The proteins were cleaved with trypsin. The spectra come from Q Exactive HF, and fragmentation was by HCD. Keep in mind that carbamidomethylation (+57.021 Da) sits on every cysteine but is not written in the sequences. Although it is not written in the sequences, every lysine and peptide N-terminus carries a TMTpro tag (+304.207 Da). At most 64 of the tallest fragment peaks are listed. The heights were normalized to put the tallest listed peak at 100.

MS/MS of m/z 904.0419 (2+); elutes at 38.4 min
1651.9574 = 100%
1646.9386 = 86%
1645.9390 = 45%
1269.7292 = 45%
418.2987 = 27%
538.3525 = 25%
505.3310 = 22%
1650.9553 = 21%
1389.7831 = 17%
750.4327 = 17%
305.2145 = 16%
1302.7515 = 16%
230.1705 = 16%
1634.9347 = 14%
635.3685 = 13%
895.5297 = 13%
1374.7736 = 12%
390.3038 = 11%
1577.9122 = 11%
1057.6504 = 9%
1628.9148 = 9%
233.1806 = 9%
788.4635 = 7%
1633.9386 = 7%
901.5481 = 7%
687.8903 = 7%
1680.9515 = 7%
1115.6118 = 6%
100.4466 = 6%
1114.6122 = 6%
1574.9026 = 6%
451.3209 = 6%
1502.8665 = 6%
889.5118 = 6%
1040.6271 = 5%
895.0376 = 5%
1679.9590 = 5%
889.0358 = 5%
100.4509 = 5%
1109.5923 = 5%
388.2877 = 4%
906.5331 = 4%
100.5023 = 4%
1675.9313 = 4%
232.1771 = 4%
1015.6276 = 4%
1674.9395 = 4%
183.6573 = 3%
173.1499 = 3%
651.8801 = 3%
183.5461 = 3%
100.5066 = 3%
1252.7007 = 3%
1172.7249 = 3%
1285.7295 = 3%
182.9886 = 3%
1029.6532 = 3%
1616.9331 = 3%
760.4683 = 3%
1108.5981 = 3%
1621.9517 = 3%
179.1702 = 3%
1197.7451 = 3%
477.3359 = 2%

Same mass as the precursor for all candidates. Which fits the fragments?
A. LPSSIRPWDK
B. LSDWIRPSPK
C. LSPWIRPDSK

Candidate C. The matched b and y ions number 3 for A, 6 for B and 14 for C.

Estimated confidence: 99%
Fragment matches:
- cleaved tag, 305.2145
- a1, 390.3038
- b1, 418.2987
- y1, 451.3209
- a2, 477.3359
- b2, 505.3310
- y2, 538.3525
- b8++, 635.3685
- y8++, 651.8801
- y4, 750.4327
- a4, 760.4683
- b4, 788.4635
- y5-NH3, 889.5118
- p-H2O++, 895.0376
- p-NH3++, 895.5297
- b5, 901.5481
- y5, 906.5331
- a6, 1029.6532
- b6-NH3, 1040.6271
- b6, 1057.6504
- b8-NH3, 1252.7007
- b8, 1269.7292
- y8-NH3, 1285.7295
- y8, 1302.7515
- y9, 1389.7831